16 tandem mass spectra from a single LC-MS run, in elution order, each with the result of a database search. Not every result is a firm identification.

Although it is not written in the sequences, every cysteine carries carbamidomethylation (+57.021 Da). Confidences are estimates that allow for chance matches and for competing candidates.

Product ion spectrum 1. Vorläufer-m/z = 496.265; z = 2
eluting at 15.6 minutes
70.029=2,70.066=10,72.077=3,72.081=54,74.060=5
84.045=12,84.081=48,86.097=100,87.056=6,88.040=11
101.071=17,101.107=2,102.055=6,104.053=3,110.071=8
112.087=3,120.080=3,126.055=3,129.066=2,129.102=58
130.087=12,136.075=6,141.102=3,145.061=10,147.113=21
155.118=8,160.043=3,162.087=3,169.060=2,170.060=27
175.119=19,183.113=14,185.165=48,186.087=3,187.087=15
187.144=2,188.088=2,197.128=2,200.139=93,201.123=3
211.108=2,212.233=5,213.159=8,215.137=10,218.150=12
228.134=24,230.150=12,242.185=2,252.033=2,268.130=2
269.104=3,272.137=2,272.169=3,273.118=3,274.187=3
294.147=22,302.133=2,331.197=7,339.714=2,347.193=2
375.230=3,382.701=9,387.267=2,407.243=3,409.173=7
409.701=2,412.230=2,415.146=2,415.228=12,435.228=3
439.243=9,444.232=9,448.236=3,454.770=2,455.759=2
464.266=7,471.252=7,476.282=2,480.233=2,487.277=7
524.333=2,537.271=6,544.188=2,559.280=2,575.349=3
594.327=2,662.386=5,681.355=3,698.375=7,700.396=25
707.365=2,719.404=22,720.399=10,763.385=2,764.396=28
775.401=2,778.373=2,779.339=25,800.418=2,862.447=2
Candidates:
- NLGGIKDM[+15.9949]K (90%)
Calculated monoisotopic mass: 990.5168 Da; Share of listed intensity explained: 51%; Cleavages seen: 7 of 8; Measured neutral mass: 990.515 Da; Residues the ladder does not order: G4-I5
Peak assignments: 84.08 [immonium K-NH3], 86.10 [immonium L/I], 87.06 [a1], 88.04 [immonium D], 101.11 [immonium K], 104.05 [immonium M], 129.10 [y1-H2O], 130.09 [y1-NH3], 147.11 [y1], 200.14 [a2], 211.11 [b2-NH3], 228.13 [b2], 230.15 [y2-CH4SO], 268.13 [b3-NH3], 294.15 [y2], 382.70 [y7++], 407.24 [y8-CH4SO++], 409.17 [y3], 439.24 [y8++], 464.27 [prec-CH4SO++], 537.27 [y4], 681.36 [b7-NH3], 698.38 [b7], 700.40 [y7-CH4SO], 707.37 [y6], 764.40 [y7]

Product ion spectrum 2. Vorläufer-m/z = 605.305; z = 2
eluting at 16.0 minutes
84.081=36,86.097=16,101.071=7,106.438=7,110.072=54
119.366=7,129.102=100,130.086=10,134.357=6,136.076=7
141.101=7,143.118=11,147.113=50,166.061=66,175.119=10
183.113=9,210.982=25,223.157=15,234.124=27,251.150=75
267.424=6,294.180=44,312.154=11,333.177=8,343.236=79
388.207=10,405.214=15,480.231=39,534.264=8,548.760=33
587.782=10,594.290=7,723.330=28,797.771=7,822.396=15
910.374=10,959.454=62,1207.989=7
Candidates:
- IHHVENFGEK (99%)
Calculated monoisotopic mass: 1208.5938 Da; Share of listed intensity explained: 59%; Cleavages seen: 7 of 9; Measured neutral mass: 1208.595 Da; Residues the ladder does not order: N6-F7, G8-E9
Peak assignments: 84.08 [immonium K-NH3], 86.10 [immonium L/I], 110.07 [immonium H], 129.10 [y1-H2O], 130.09 [y1-NH3], 147.11 [y1], 223.16 [a2], 251.15 [b2], 333.18 [y3], 388.21 [b3], 480.23 [y8++], 548.76 [y9++], 594.29 [y5], 723.33 [y6], 822.40 [y7], 959.45 [y8]

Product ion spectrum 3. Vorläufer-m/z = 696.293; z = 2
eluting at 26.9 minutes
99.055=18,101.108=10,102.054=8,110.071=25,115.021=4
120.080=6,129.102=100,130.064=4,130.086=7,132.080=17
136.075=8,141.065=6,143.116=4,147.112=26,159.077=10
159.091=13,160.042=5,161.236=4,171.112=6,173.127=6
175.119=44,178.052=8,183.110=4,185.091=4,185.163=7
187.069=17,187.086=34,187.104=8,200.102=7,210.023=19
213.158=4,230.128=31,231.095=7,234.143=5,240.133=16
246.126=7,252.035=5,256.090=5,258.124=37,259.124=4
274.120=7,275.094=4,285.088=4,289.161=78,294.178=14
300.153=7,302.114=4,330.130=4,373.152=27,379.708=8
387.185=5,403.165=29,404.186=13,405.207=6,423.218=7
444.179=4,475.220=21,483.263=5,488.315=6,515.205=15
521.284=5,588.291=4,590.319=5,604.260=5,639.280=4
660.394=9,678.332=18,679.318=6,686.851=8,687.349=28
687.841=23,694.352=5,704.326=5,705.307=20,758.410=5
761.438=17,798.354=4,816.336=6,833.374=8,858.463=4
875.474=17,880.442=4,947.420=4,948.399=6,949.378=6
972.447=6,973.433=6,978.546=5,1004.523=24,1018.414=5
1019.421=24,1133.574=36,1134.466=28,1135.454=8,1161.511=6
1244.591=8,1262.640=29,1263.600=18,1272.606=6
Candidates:
- AWDADQTEAN[+0.9840]NR (90%)
- AWDADQTEANN[+0.9840]R (10%)
Calculated monoisotopic mass: 1390.5749 Da; Share of listed intensity explained: 30%; Cleavages seen: 10 of 11; Measured neutral mass: 1390.571 Da; Residues the ladder does not order: A1-W2
Peak assignments for the leading candidate: 102.05 [immonium E], 159.09 [immonium W], 175.12 [y1], 230.13 [a2], 258.12 [b2], 289.16 [y2], 373.15 [b3], 404.19 [y3], 444.18 [b4], 475.22 [y4], 604.26 [y5], 705.31 [y6], 816.34 [y7-NH3], 833.37 [y7], 948.40 [y8], 1019.42 [y9], 1134.47 [y10]

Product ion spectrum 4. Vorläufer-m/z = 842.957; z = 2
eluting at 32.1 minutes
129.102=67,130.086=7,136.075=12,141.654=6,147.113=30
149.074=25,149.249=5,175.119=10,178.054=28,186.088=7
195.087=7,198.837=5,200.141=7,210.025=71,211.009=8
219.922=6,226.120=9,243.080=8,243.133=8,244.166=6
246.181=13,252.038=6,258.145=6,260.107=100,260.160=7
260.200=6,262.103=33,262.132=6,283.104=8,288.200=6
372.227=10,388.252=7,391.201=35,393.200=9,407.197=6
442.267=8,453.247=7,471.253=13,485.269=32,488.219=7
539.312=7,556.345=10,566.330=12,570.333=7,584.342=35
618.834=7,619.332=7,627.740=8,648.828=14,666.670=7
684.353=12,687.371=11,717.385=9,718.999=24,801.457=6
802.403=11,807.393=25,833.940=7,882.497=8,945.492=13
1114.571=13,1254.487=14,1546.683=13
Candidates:
- KAELQAQIDANNAAVK via the M+1 peak (99%)
Calculated monoisotopic mass: 1682.8951 Da; Share of listed intensity explained: 28%; Cleavages seen: 9 of 15; Measured neutral mass: 1683.899 Da (M+1 peak); Residues the ladder does not order: K1-A2, E3-L4, A6-I8, A10-N12
Peak assignments: 129.10 [y1-H2O], 130.09 [y1-NH3], 147.11 [y1], 200.14 [b2], 246.18 [y2], 388.25 [y4], 393.20 [y8-NH3++], 442.27 [b4], 485.27 [y5-NH3], 570.33 [b5], 648.83 [b12++], 684.35 [b13++], 687.37 [y7], 802.40 [y8], 833.94 [prec-NH3++], 882.50 [b8], 1114.57 [y11]

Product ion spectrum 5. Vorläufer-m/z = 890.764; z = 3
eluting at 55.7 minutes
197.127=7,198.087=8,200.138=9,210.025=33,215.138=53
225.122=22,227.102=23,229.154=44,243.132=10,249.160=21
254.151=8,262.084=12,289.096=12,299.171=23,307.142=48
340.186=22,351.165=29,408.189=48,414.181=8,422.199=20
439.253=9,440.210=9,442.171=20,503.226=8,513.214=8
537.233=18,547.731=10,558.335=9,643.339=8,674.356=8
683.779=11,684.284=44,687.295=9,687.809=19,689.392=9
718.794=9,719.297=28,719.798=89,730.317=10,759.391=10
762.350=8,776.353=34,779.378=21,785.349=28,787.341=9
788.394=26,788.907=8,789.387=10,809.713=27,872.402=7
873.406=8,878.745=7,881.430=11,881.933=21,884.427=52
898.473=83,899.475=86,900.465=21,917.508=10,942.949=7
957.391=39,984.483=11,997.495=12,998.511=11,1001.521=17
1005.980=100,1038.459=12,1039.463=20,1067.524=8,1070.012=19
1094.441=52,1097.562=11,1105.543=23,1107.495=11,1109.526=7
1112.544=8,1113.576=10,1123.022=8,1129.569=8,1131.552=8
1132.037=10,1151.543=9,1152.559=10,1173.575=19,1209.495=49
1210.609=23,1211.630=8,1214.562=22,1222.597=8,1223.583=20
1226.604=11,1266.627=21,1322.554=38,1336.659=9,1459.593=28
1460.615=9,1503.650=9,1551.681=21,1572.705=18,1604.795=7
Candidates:
- ELGCAKPEIVLHLDHGDTFETCK via the M+1 peak (99%)
Calculated monoisotopic mass: 2668.2625 Da; Share of listed intensity explained: 41%; Cleavages seen: 15 of 22; Measured neutral mass: 2669.270 Da (M+1 peak); Residues the ladder does not order: E1-L2, G3-C4, P7-I9, G16-D17, T18-F19, C22-K23
Peak assignments: 215.14 [a2], 225.12 [b2-H2O], 243.13 [b2], 289.10 [int GCA], 307.14 [y2], 340.19 [int PEI], 408.19 [y3], 439.25 [int PEIV], 442.17 [b4-H2O], 513.21 [b5-H2O], 537.23 [y4], 547.73 [y9++], 674.36 [b12++], 689.39 [int PEIVLH], 730.32 [y12++], 785.35 [y6], 809.71 [y21+++], 884.43 [prec-H2O+++], 942.95 [b17++], 957.39 [y8], 984.48 [b18-H2O++], 998.51 [b9], 1005.98 [y17++], 1070.01 [y18++], 1094.44 [y9], 1097.56 [b10], 1105.54 [y19++], 1123.02 [b20-NH3++], 1131.55 [b20++], 1173.58 [b21-NH3++], 1209.50 [y10], 1322.55 [y11], 1572.71 [y13]

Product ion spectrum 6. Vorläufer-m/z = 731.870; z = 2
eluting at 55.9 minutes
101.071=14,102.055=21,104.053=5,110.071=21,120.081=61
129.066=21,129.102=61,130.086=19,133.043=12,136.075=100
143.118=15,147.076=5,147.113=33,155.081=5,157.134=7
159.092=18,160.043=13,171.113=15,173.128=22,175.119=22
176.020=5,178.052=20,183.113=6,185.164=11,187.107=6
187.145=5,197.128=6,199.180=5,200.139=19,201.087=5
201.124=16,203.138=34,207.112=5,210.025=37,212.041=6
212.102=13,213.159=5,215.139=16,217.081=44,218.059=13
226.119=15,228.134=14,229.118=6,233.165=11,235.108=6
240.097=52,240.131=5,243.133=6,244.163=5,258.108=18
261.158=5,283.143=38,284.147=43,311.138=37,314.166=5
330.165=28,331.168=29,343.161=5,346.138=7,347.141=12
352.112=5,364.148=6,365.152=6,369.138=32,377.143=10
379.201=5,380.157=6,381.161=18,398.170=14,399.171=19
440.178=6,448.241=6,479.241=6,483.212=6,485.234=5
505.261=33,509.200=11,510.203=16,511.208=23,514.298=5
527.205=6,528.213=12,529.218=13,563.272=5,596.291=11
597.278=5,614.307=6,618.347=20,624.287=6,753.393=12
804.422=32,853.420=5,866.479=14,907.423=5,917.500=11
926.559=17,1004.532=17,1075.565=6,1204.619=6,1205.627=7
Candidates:
- EQEASIWIGTAEK via the M+1 peak (99%)
Calculated monoisotopic mass: 1460.7147 Da; Share of listed intensity explained: 29%; Cleavages seen: 9 of 12; Measured neutral mass: 1461.725 Da (M+1 peak); Residues the ladder does not order: E1-Q2, T10-E12
Peak assignments: 101.07 [immonium Q], 102.06 [a1], 129.10 [y1-H2O], 130.09 [y1-NH3], 147.11 [y1], 159.09 [immonium W], 240.10 [b2-H2O], 258.11 [b2], 330.17 [y3-NH3], 369.14 [b3-H2O], 440.18 [b4-H2O], 448.24 [y4], 505.26 [y5], 527.21 [b5-H2O], 528.21 [b5-H2O M+1], 618.35 [y6], 804.42 [y7], 917.50 [y8], 1004.53 [y9], 1075.57 [y10], 1204.62 [y11], 1205.63 [y11 M+1]

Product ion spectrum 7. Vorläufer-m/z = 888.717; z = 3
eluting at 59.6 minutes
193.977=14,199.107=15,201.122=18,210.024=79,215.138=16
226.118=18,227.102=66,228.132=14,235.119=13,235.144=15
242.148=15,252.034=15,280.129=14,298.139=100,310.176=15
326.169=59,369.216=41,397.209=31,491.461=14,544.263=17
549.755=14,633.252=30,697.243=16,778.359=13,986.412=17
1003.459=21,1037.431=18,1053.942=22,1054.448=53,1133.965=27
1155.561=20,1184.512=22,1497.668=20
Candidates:
- APEVCPTCNHPQSYFEIHAENY via the M+1 peak (90%)
Calculated monoisotopic mass: 2662.1217 Da; Share of listed intensity explained: 43%; Cleavages seen: 6 of 21; Measured neutral mass: 2663.129 Da (M+1 peak); Residues the ladder does not order: A1-E3, P6-H10, P11-I17, H18-E20, N21-Y22
Peak assignments: 280.13 [b3-H2O], 298.14 [b3], 326.17 [int PEV], 397.21 [b4], 633.25 [y5], 1053.94 [y17++], 1054.45 [y17++ M+1], 1133.97 [y18++], 1184.51 [b20++], 1497.67 [y12]

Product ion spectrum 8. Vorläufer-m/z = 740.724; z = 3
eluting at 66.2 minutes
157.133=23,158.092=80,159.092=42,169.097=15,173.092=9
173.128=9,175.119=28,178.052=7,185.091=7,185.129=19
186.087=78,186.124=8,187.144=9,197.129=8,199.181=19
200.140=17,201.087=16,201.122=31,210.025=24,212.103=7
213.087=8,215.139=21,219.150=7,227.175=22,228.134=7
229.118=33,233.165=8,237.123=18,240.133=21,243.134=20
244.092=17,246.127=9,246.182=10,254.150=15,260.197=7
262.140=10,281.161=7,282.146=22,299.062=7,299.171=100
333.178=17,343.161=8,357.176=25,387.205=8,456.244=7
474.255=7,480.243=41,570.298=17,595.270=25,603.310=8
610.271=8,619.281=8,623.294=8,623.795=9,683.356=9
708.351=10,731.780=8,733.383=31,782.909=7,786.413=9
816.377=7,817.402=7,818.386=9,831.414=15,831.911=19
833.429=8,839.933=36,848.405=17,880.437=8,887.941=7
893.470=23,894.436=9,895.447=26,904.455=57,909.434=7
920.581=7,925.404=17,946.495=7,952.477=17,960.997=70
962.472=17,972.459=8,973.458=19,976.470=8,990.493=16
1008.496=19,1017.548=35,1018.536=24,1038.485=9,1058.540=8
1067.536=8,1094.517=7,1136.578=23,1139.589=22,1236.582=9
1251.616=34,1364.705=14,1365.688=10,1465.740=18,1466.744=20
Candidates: no reliable match
Measured neutral mass: 2219.150 Da

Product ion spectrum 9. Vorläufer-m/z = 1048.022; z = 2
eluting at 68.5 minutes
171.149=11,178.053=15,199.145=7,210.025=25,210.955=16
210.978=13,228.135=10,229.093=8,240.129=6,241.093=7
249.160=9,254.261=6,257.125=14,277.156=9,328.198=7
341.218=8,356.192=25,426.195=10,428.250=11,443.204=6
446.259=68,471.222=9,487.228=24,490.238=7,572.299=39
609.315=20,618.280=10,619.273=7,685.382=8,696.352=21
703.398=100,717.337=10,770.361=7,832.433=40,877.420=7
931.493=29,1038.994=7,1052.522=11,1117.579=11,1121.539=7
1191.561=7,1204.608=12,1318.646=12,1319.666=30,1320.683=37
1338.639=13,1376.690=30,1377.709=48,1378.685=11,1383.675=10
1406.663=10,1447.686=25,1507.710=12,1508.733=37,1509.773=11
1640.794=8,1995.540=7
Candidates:
- VVAGGAMMGPAVENLSYPTTK via the M+2 peak (90%)
Calculated monoisotopic mass: 2092.0333 Da; Share of listed intensity explained: 25%; Cleavages seen: 8 of 20; Measured neutral mass: 2094.029 Da (M+2 peak); Residues the ladder does not order: A3-M7, P10-V12, E13-L15, P18-K21
Peak assignments: 171.15 [a2], 199.15 [b2], 428.25 [y4-H2O], 446.26 [y4], 609.32 [y5], 696.35 [y6], 717.34 [b8], 1052.52 [y9], 1204.61 [y11-H2O], 1319.67 [y12], 1376.69 [y13], 1507.71 [y14]

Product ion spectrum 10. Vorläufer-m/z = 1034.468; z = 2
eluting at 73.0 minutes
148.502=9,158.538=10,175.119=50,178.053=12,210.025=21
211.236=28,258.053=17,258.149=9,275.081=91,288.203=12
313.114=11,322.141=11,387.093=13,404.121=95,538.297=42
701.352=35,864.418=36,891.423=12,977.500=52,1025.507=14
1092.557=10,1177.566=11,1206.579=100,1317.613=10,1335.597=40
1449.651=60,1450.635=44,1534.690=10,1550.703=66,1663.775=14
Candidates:
- NCELTNEGGDIYYSYLR via the M+1 peak (99%)
Calculated monoisotopic mass: 2065.9051 Da; Share of listed intensity explained: 79%; Cleavages seen: 13 of 16; Measured neutral mass: 2066.921 Da (M+1 peak); Residues the ladder does not order: N1-C2, S14-Y15
Peak assignments: 175.12 [y1], 258.05 [b2-NH3], 275.08 [b2], 288.20 [y2], 387.09 [b3-NH3], 404.12 [b3], 538.30 [y4], 701.35 [y5], 864.42 [y6], 977.50 [y7], 1092.56 [y8], 1206.58 [y10], 1317.61 [y11-H2O], 1335.60 [y11], 1449.65 [y12], 1550.70 [y13], 1663.78 [y14]

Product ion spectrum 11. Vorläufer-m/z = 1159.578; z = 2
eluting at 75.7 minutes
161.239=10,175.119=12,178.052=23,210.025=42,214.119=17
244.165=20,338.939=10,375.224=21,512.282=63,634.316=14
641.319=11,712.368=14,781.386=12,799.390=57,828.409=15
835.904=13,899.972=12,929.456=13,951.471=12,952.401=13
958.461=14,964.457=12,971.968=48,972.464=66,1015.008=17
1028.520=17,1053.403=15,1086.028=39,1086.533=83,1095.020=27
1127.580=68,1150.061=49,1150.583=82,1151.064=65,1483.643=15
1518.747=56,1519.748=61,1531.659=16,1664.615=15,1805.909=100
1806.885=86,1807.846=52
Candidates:
- NVVFGIRPEDIYDSAEHLDK via the M+1 peak (99%)
Calculated monoisotopic mass: 2316.1386 Da; Share of listed intensity explained: 55%; Cleavages seen: 10 of 19; Measured neutral mass: 2317.141 Da (M+1 peak); Residues the ladder does not order: N1-V2, V3-F4, G5-D10, I11-D13
Peak assignments: 214.12 [b2], 375.22 [y3], 512.28 [y4], 641.32 [y5], 712.37 [y6], 781.39 [y7-H2O], 799.39 [y7], 929.46 [y16++], 971.97 [b17++], 972.46 [b17++ M+1], 1028.52 [b18++], 1086.03 [b19++], 1086.53 [b19++ M+1], 1127.58 [b10], 1150.06 [prec-H2O++], 1150.58 [prec-NH3++], 1518.75 [b13], 1519.75 [b13 M+1]

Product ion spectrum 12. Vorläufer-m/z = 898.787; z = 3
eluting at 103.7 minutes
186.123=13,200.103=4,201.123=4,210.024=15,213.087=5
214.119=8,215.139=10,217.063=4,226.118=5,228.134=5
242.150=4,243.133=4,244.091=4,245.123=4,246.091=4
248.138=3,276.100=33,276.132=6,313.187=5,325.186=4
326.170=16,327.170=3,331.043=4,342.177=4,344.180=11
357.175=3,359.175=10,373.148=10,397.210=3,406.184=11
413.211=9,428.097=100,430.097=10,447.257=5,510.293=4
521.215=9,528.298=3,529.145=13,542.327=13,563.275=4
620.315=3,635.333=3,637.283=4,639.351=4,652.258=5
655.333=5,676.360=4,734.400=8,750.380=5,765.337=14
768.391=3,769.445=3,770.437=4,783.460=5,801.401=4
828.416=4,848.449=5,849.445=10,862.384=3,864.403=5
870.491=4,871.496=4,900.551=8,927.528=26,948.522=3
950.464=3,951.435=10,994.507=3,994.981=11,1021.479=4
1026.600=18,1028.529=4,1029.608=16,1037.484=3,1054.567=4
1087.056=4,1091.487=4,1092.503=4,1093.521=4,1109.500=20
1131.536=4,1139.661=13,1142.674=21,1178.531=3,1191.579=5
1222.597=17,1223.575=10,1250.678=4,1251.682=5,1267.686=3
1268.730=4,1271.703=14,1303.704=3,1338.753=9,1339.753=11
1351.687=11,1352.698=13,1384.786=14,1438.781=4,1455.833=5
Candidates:
- SIENPQVFLDTNIIGTSVLMDACR via the M+1 peak (85%)
Calculated monoisotopic mass: 2692.3200 Da; Share of listed intensity explained: 14%; Cleavages seen: 11 of 23; Measured neutral mass: 2693.339 Da (M+1 peak); Residues the ladder does not order: S1-I2, E3-V7, F8-L9, D10-I13, G15-T16, A22-R24
Peak assignments: 201.12 [b2], 406.18 [y3], 521.22 [y4], 652.26 [y5], 750.38 [b7-H2O], 765.34 [y6], 768.39 [b7], 864.40 [y7], 951.44 [y8], 1028.53 [b9], 1091.49 [y10-H2O], 1109.50 [y10], 1222.60 [y11]

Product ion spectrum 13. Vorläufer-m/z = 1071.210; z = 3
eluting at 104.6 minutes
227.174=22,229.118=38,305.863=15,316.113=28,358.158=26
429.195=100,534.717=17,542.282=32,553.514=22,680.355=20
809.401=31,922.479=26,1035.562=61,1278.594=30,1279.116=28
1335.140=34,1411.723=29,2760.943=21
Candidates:
- LDEALLSQDSAADDDKIDIFLIEADYALK via the M+1 peak (90%)
Calculated monoisotopic mass: 3209.5867 Da; Share of listed intensity explained: 77%; Cleavages seen: 9 of 28; Measured neutral mass: 3210.608 Da (M+1 peak); Residues the ladder does not order: L1-D2, S7-F20, A24-K29
Peak assignments: 227.17 [int LL], 229.12 [b2], 316.11 [int DEA], 358.16 [b3], 429.20 [b4], 542.28 [b5], 680.36 [y6], 809.40 [y7], 922.48 [y8], 1035.56 [y9], 1278.59 [y23++], 1335.14 [y24++]

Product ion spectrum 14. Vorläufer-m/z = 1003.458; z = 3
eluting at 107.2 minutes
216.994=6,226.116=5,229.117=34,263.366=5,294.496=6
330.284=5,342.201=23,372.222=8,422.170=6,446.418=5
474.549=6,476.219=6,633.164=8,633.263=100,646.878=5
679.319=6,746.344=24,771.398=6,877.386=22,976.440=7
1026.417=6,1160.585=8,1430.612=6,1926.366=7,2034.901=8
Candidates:
- DLIADSTEAMAMAHQFDALVMIPNCDK via the M+1 peak (75%)
- DLIADSTEAMAMAHQ[+0.9840]FDALVMIPNCDK (15%)
Measured neutral mass: 3007.352 Da (M+1 peak)
Peak assignments for the leading candidate: 229.12 [b2], 342.20 [b3], 422.17 [y3], 633.26 [y5], 746.34 [y6], 877.39 [y7], 976.44 [y8], 1160.59 [y10]

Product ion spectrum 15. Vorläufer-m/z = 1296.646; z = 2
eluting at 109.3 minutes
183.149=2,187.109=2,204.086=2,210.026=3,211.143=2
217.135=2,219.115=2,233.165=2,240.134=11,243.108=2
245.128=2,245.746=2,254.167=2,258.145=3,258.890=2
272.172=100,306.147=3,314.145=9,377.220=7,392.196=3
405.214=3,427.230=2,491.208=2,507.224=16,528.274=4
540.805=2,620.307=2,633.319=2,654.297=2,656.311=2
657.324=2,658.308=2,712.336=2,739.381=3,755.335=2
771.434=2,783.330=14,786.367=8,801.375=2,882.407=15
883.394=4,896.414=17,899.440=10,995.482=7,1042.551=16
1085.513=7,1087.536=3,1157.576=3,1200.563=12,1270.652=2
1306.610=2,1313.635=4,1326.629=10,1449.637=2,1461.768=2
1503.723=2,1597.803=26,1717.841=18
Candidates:
- IPFFDFEVPTELN[+0.9840]GVDTGILDPR (90%)
Calculated monoisotopic mass: 2591.2795 Da; Share of listed intensity explained: 55%; Cleavages seen: 9 of 22; Measured neutral mass: 2591.277 Da; Residues the ladder does not order: I1-P2, F3-D5, F6-E7, P9-E11, G14-D16, T17-D21, P22-R23
Peak assignments: 183.15 [a2], 211.14 [b2], 217.14 [int PF-CO], 245.13 [int PF], 272.17 [y2], 392.20 [int PFF], 507.22 [int PFFD], 620.31 [b5], 771.43 [y7], 783.33 [int PFFDFE], 896.41 [b7], 995.48 [b8], 1042.55 [y10], 1157.58 [y11], 1270.65 [y12], 1597.80 [y15]

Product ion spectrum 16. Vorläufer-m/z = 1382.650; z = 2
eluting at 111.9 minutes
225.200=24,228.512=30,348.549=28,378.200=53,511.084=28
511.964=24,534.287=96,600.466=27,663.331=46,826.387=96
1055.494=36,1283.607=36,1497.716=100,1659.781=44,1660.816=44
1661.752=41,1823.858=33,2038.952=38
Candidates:
- LSFDDFNTYYTDILDIYEGVGSSK via the M+2 peak (55%)
- LSFDDFN[+0.9840]TYYTDILDIYEGVGSSK via the M+1 peak (5%)
Measured neutral mass: 2763.285 Da (M+2 peak)
Peak assignments for the leading candidate: 378.20 [y4], 534.29 [y6], 663.33 [y7], 826.39 [y8], 1659.78 [y15]

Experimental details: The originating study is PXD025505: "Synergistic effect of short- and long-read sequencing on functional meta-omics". Protease for the digest: trypsin. Instrument of acquisition: Q Exactive HF.